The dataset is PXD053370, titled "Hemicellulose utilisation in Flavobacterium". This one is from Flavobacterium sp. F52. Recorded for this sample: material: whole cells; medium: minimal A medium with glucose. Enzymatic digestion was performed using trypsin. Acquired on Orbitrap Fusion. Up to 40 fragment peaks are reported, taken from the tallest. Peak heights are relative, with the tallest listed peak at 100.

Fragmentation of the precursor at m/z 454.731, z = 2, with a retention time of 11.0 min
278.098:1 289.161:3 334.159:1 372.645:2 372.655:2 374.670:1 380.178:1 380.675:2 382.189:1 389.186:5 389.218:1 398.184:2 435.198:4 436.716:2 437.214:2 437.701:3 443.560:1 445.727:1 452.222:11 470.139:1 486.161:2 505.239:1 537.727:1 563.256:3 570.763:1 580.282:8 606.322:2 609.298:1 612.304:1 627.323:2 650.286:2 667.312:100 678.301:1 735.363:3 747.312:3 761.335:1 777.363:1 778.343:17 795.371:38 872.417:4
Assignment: IQSQYNR, 99%
PTMs: none | Formula: C38H61N13O13 | Monoisotopic mass: 907.4512 Da | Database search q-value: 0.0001 | Protein: Diaminopimelate decarboxylase (lysA, A0ABY0LP54) | Neutral mass: 907.447 Da
Annotation: {"y2": 289.161, "y5 2+": 334.159, "y6-H2O 2+": 389.186, "y6 2+": 398.184, "y3-NH3": 435.198, "p-H2O 2+": 445.727, "y3": 452.222, "y4-NH3": 563.256, "y4": 580.282, "y5-NH3": 650.286, "y5": 667.312, "y6-H2O": 777.363, "y6-NH3": 778.343, "y6": 795.371}